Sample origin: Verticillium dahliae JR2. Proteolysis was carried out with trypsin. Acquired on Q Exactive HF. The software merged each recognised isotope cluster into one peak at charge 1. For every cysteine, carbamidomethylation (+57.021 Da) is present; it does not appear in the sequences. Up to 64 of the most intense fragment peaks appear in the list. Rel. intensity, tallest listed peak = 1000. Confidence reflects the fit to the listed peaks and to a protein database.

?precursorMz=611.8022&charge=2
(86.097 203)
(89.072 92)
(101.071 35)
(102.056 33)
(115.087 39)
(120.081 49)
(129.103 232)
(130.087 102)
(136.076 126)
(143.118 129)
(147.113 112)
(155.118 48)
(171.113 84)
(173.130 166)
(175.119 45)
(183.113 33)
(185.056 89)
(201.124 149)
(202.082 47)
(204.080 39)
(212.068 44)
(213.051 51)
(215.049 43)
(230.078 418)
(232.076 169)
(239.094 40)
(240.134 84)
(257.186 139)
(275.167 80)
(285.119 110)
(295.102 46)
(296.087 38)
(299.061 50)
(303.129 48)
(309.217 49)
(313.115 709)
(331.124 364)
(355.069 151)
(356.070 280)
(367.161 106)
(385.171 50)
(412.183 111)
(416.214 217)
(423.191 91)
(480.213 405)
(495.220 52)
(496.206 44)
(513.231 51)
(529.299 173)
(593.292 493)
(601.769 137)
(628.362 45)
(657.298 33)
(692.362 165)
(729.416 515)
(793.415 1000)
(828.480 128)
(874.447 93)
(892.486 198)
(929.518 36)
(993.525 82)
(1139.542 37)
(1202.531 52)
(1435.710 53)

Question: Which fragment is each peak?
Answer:
| m/z | ion |
|---|---|
| 147.113 | y1 +K |
| 423.191 | y3 +M[Oxidation]E |
| 480.213 | y4 +G |
| 593.292 | y5 +I |
| 692.362 | y6 +V |
| 793.415 | y7 +T |
| 892.486 | y8 +V |
| 993.525 | y9 +T |
| 230.078 | b2 +DN |
| 331.124 | b3 +T |
| 129.103 | y1-H2O |
| 130.087 | y1-NH3 |
| 416.214 | y4-CH4SO |
| 529.299 | y5-CH4SO |
| 628.362 | y6-CH4SO |
| 729.416 | y7-CH4SO |
| 828.480 | y8-CH4SO |
| 212.068 | b2-H2O |
| 213.051 | b2-NH3 |
| 313.115 | b3-H2O |
| 412.183 | b4-H2O |
| 513.231 | b5-H2O |
| 202.082 | a2 |
| 303.129 | a3 |
| 143.118 | int(IG-CO) |
| 171.113 | int(IG) |
| 173.130 | int(TV-CO) |
| 183.113 | int(TV-H2O) |
| 201.124 | int(TV) |
| 86.097 | immonium L/I |
| 102.056 | immonium E |

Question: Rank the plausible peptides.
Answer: DNTVTVIGM[Oxidation]EK, almost certain, 99%

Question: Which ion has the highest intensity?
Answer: At m/z 793.415: y7, corresponding to the last 7 residues (TVIGMEK), charge 1+.

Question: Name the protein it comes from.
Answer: Rieske domain-containing protein (VDGE_06722, A0A444RVY4), residues 332 to 342; the same sequence is also encoded elsewhere (other genes: 1).

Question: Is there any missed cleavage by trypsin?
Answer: None.